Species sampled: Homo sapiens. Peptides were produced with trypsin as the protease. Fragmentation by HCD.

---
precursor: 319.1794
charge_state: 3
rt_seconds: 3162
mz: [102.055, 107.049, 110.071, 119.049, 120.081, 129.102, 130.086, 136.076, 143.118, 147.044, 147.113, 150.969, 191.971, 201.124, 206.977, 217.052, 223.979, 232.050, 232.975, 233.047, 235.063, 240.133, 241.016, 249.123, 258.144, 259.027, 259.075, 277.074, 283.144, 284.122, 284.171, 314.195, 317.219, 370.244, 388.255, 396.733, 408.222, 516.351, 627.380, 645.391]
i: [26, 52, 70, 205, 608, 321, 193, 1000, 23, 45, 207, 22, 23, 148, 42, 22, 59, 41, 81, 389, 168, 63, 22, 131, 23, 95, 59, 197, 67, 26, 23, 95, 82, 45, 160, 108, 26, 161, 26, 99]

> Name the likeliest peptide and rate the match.
YFEKAGLK, very strong

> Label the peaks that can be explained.
y1 (147.113); y3 (317.219); y4 (388.255); y5 (516.351); y6 (645.391); y7++ (396.733); y1-H2O (129.102); y1-NH3 (130.086); y4-H2O (370.244); y6-H2O (627.380); y6-H2O++ (314.195); a2 (283.144); int(EK-H2O) (240.133); int(EK) (258.144); Imm-E (102.055); Imm-F (120.081); Imm-Y (136.076)

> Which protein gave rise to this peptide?
Protein S100-P (S100P, P25815), residues 88 to 95.

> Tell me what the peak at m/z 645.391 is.
That's y6 at m/z 645.391, in other words the last 6 residues (EKAGLK), charge 1+.

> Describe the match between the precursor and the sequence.
Calculated m/z 319.1798 implies an error of -1.1 ppm.